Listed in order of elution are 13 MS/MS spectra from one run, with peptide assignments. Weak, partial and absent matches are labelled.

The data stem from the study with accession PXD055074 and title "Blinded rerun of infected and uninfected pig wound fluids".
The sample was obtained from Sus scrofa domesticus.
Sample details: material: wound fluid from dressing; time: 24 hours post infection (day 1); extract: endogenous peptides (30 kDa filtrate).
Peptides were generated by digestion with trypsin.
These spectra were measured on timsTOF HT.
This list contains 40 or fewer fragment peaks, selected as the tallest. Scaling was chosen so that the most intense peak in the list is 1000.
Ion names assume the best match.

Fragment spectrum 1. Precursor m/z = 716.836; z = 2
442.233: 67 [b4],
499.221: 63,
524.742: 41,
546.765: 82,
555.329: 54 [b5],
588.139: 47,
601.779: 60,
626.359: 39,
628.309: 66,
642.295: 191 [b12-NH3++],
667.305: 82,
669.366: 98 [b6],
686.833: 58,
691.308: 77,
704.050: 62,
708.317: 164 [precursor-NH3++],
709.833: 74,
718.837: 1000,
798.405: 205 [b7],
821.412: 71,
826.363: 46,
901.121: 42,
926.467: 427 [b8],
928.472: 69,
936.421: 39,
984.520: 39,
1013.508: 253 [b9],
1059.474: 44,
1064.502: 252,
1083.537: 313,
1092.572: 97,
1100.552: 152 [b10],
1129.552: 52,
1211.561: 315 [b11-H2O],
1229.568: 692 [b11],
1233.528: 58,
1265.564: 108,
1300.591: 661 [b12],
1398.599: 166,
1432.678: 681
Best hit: AVDRLNEQSSEAN - 0.99
Monoisotopic mass: 1431.6590 Da
Measured neutral mass: 1431.657 Da
Order not fixed by the main ion series: A1-R4

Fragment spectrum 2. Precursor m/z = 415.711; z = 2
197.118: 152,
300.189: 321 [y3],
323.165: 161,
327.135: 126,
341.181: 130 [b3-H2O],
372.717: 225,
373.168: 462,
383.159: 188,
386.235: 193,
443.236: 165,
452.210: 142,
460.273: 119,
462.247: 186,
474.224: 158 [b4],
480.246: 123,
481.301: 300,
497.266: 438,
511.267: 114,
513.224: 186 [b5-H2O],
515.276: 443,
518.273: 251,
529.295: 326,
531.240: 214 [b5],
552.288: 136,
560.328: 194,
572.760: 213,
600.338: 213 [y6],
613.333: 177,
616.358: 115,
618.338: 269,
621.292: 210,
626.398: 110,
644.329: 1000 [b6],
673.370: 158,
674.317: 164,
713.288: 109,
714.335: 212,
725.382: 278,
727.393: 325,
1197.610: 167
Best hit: TEKDGIPA - 0.95
Monoisotopic mass: 829.4181 Da
Measured neutral mass: 829.407 Da
Order not fixed by the main ion series: T1-E2, K3-D4, P7-A8

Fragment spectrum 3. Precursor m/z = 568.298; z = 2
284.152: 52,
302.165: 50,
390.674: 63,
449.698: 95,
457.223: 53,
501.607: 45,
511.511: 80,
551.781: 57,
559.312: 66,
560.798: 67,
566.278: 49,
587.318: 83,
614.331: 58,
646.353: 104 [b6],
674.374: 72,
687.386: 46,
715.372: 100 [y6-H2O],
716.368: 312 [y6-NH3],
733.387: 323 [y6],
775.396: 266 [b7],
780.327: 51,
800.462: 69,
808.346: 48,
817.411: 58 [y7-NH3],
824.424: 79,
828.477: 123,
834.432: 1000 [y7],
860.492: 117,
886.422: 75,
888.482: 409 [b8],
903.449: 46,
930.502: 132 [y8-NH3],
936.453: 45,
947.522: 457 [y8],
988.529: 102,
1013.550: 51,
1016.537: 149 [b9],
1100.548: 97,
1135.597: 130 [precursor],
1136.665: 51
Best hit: STITSREIQT - 0.80; STLTSREIQT - 0.15
Leucine and isoleucine cannot be told apart here.
Measured neutral mass: 1134.581 Da

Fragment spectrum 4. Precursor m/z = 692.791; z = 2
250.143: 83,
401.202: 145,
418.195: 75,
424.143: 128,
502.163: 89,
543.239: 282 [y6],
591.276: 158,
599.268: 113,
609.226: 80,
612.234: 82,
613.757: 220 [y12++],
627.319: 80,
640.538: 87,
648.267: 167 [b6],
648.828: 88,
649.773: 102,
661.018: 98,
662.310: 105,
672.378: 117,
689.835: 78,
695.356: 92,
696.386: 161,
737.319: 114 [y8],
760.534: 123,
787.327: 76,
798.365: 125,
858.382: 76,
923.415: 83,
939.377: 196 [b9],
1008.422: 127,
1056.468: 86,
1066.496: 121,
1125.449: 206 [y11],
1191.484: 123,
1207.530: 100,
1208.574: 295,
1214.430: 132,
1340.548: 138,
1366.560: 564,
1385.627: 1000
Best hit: TGTWDSGHPDPGSA - 0.80; anything else - 0.20
Measured neutral mass: 1383.567 Da

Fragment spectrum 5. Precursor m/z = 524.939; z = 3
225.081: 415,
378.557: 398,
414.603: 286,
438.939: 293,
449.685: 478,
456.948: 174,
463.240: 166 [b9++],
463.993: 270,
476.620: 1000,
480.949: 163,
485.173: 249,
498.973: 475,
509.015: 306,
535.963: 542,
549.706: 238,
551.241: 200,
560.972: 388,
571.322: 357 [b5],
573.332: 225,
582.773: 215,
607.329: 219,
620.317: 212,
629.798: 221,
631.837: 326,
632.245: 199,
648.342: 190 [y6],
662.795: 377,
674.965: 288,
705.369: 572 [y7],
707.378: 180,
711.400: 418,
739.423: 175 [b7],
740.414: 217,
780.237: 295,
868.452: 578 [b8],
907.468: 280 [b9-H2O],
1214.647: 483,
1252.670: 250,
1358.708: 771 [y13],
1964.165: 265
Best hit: DVSRLPAEGPQPAHV - 0.90
Monoisotopic mass: 1571.8056 Da
Species: Sus scrofa
Measured neutral mass: 1571.795 Da
Order not fixed by the main ion series: D1-V2, S3-L5, P6-A7, P10-V15

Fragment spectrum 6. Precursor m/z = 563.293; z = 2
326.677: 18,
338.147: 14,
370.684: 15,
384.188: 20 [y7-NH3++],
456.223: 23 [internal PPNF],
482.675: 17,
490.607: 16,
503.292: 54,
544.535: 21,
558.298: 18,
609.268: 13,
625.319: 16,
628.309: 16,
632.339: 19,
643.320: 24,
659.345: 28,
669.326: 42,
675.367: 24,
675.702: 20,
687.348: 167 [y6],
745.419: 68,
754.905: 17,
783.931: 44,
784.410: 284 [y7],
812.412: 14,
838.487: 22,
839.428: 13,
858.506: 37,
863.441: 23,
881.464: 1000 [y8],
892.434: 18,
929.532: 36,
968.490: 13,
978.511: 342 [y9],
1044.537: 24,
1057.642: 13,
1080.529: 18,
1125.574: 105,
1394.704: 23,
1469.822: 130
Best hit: FPPPNFPGPR - 0.70; anything else - 0.30
Measured neutral mass: 1124.571 Da

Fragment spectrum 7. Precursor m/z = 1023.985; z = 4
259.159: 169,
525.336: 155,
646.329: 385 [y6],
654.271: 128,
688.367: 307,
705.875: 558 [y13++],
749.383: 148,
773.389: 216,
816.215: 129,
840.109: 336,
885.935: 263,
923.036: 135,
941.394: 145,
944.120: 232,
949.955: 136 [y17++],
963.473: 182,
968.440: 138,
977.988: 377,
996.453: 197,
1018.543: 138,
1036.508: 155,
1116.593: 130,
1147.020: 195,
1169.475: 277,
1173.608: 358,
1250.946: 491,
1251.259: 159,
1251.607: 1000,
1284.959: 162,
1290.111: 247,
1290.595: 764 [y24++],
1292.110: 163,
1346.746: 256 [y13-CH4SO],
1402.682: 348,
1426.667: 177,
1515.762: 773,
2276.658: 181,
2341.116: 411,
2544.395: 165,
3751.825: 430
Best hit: AETPGTGAAFGGRRALPPNTSNAEEN[Deamidated]DPPTVELQGGLM[Oxidation]PR - 0.15; AETPGTGAAFGGRRALPPN[Deamidated]TSNAEENDPPTVELQGGLM[Oxidation]PR - 0.15; AETPGTGAAFGGRRALPPNTSN[Deamidated]AEENDPPTVELQGGLM[Oxidation]PR - 0.15; AETPGTGAAFGGRRALPPNTSNAEENDPPTVELQGGLM[Oxidation]PR isolated at M+1 - 0.05; anything else - 0.50
Measured neutral mass: 4091.911 Da

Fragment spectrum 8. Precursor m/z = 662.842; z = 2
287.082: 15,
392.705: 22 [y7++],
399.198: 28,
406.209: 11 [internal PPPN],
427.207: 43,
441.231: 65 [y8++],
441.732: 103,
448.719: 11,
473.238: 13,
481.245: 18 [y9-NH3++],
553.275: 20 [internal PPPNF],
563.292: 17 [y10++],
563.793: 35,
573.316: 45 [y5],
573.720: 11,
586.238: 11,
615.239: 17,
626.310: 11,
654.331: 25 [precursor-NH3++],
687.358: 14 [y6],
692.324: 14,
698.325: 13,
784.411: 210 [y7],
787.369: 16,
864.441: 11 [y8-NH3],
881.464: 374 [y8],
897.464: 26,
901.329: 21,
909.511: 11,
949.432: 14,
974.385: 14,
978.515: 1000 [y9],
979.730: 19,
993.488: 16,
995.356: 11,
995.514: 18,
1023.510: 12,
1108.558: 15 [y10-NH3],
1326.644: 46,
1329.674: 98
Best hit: QAFPPPNFPGPR - 0.99
Monoisotopic mass: 1323.6724 Da
Species: Sus scrofa
Measured neutral mass: 1323.669 Da
Order not fixed by the main ion series: Q1-A2, F8-R12

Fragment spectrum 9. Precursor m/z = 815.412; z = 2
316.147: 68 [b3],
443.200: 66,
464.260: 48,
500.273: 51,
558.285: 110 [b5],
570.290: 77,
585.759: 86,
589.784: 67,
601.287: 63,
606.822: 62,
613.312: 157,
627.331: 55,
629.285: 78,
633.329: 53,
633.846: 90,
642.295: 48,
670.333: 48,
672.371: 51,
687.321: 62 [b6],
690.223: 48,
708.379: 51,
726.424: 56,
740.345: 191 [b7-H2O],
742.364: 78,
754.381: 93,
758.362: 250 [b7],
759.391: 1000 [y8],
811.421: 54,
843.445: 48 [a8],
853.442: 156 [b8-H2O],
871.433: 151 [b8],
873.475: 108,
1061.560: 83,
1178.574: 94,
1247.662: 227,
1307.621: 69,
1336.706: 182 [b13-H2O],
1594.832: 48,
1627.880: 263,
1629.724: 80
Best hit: SVELEEALPLTTAEGA - 0.90
Monoisotopic mass: 1628.8145 Da
Species: Sus scrofa
Measured neutral mass: 1628.809 Da
Order not fixed by the main ion series: S1-E3, L4-E5, P9-A16

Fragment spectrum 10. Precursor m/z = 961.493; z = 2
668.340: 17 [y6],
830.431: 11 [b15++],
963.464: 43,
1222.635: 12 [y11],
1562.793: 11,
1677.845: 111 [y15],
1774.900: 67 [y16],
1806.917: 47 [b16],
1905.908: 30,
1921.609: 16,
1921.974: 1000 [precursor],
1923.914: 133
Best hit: FPPPNFPGPRFPPPNFP - 0.90
Monoisotopic mass: 1920.9675 Da
Measured neutral mass: 1920.971 Da
Order not fixed by the main ion series: P3-F6, P7-F11, P12-N15

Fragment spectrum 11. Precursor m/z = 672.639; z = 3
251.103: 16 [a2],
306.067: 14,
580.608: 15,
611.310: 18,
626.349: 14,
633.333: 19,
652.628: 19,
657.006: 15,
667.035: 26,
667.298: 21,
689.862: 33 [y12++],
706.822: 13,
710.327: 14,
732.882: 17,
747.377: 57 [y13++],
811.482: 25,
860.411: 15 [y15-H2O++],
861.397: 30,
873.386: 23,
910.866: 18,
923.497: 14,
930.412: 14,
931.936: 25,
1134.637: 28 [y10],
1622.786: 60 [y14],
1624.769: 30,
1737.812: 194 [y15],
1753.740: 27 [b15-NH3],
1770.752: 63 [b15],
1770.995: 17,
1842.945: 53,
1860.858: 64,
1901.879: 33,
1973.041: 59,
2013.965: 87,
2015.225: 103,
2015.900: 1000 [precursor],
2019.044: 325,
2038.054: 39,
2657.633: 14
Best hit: DYDEDEDGRPKVHVDAR - 0.85; anything else - 0.15
Monoisotopic mass: 2014.8981 Da
Measured neutral mass: 2014.895 Da
Order not fixed by the main ion series: D1-Y2, E6-D7, G8-D15, A16-R17

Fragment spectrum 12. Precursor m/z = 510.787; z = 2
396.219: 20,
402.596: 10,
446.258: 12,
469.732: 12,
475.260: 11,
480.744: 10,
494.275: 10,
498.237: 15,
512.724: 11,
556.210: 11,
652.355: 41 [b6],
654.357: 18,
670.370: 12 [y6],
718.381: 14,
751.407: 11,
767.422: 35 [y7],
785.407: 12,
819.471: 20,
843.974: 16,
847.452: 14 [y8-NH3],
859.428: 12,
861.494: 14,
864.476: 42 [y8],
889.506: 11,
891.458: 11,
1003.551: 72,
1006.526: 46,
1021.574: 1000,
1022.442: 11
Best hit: RPPPFGPPR - 0.90
Monoisotopic mass: 1019.5665 Da
Measured neutral mass: 1019.559 Da
Order not fixed by the main ion series: P4-G6, P7-R9

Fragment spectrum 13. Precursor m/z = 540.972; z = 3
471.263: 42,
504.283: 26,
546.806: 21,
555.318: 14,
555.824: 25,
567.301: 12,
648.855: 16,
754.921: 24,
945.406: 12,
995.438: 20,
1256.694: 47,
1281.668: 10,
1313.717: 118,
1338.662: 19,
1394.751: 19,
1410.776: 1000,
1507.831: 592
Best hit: no reliable match
Measured neutral mass: 1619.894 Da